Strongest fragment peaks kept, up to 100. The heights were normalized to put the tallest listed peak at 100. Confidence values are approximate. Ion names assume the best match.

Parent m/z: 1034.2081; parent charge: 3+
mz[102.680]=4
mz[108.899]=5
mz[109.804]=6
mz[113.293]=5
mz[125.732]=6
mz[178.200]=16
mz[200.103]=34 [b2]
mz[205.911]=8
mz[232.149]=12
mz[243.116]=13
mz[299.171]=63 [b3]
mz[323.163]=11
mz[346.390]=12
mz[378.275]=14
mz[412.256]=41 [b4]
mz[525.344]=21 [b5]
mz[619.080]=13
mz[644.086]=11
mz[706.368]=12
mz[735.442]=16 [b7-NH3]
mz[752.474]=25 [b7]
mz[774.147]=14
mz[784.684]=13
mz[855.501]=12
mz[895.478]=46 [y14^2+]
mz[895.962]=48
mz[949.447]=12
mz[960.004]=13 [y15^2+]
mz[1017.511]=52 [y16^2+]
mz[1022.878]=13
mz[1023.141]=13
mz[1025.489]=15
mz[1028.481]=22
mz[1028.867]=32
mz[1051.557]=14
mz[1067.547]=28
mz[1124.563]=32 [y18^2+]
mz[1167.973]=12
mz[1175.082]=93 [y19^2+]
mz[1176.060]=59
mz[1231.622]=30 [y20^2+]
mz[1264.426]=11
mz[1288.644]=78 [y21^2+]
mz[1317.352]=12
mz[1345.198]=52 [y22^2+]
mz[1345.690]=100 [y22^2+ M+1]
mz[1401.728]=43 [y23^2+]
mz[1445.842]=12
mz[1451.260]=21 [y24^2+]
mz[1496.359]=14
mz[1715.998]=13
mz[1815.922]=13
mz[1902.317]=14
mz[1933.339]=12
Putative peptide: AQVIINITDVDEPPIFQQPFYHFQLK (confidence 0.90)
Chemical formula: C147H218N34O40 | Mass error: -1.4 ppm | Share of listed intensity explained: 58% | Bonds covered: 10 of 25 | Observed mass: 3099.602 Da | Stretches of unproven order: A1-Q2, D9-V10, P13-K26

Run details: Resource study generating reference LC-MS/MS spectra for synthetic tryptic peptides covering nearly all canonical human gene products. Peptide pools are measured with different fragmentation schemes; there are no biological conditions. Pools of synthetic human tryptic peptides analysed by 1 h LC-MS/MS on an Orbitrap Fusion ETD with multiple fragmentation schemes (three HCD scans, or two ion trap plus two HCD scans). The sample: run type: standard. How were the ions fragmented? By HCD. The sample consists of synthetic peptides.